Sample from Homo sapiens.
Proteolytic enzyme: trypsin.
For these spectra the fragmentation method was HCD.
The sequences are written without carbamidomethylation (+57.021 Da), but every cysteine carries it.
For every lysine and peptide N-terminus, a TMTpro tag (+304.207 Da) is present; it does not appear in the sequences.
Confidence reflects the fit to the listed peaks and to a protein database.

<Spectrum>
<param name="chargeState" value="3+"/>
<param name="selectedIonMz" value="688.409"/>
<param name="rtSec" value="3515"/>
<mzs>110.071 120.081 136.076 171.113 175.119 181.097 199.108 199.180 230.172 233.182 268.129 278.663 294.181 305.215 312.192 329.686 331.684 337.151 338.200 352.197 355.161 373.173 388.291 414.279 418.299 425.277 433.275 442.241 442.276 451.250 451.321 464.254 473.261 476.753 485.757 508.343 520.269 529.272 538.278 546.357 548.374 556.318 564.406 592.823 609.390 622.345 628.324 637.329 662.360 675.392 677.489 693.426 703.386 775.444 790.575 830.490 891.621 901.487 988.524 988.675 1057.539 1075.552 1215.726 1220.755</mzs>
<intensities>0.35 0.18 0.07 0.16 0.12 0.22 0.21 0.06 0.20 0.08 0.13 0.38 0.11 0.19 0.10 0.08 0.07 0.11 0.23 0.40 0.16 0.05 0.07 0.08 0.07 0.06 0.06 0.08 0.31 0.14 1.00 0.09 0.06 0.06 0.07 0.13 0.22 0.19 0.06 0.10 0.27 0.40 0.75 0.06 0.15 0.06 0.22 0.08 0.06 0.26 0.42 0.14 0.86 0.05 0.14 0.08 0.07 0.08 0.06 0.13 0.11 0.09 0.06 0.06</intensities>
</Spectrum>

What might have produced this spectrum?
HNFPTSSPTLLIK
Match confidence: very strong, 99%
Runners-up: nothing close

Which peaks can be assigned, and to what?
{"immonium H": 110.071, "immonium F": 120.081, "internal PT-CO": 171.113, "internal PT-H2O": 181.097, "internal PT": 199.108, "b2++": 278.663, "internal PTL-H2O": 294.181, "intact tag": 305.215, "internal PTL": 312.192, "b3++": 352.197, "internal PTSS": 373.173, "a1+": 414.279, "internal PTLL": 425.277, "b5-H2O++": 442.241, "b1+": 442.276, "b5++": 451.250, "y1+": 451.321, "b6-H2O++": 485.757, "b7-H2O++": 529.272, "b7++": 538.278, "b2+": 556.318, "y2+": 564.406, "b9-H2O++": 628.324, "b9++": 637.329, "a3+": 675.392, "y3+": 677.489, "b3+": 703.386, "y4+": 790.575, "y5+": 891.621, "b5+": 901.487, "b6+": 988.524, "y6+": 988.675, "b7-H2O+": 1057.539, "b7+": 1075.552}

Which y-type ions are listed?
y1, y2, y3, y4, y5 and y6.

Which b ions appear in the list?
b1, b2, b3, b5, b6, b7 and b9.

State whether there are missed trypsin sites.
Zero.